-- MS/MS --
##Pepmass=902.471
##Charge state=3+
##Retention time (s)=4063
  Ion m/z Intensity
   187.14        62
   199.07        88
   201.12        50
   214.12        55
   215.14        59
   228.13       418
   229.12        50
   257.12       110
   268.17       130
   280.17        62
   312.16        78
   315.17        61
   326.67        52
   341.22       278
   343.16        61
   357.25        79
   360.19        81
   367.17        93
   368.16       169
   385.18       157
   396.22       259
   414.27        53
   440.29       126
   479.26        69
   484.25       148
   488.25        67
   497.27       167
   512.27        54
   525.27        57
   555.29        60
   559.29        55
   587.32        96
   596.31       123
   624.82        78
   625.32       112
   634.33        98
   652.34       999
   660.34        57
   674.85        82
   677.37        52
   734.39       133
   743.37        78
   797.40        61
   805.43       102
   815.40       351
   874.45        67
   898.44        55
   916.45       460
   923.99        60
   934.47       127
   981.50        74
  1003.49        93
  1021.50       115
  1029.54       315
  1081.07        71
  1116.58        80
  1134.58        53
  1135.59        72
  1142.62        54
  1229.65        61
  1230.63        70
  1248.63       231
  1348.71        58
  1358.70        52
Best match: VQLVM(ox)FAESLGGVESLITYPAVQTH
Probability correct: 99%
Mods: oxidation on M5
Formula: C122H193N29O38S
Monoisotopic mass: 2704.3782 Da
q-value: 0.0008
Protein match: Cys/Met metabolism pyridoxal-phosphate-dependent protein (Cthe_2799, A3DJ69)
Organism: Acetivibrio thermocellus
Observed mass: 2704.391 Da
Peptide ends: one end was not made by the enzyme
Stretches of unproven order: V1-Q2, T24-H25
Peak labels: y2 = 257.12 | y3 = 385.18 | y4 = 484.25 | y5 = 555.29 | y6 = 652.34 | y6^2 = 326.67 | y7 = 815.40 | y8 = 916.45 | y9 = 1029.54 | y10 = 1142.62 | y11 = 1229.65 | y12 = 1358.70 | b2 = 228.13 | b3 = 341.22 | b4 = 440.29 | b5 = 587.32 | b6 = 734.39 | b7 = 805.43 | b8 = 934.47 | b9 = 1021.50 | b10 = 1134.58 | b12 = 1248.63 | y3-H2O = 367.17 | y3-NH3 = 368.16 | y6-H2O = 634.33 | y7-H2O = 797.40 | y8-H2O = 898.44 | b9-H2O = 1003.49 | b10-H2O = 1116.58 | internal-IT-CO = 187.14 | internal-SL = 201.12 | internal-GGV = 214.12 | internal-IT = 215.14 | internal-VE = 229.12 | internal-PAV = 268.17 | internal-SLGG = 315.17 | internal-GGVE = 343.16 | internal-LVM(ox) = 360.19 | internal-PAVQ = 396.22 | internal-QLVM(ox) = 488.25 | internal-PAVQT = 497.27 | b10+i = 1135.59

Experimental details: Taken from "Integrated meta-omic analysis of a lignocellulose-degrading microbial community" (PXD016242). The digest was prepared with trypsin. The spectra come from Q Exactive, and fragmentation was by HCD.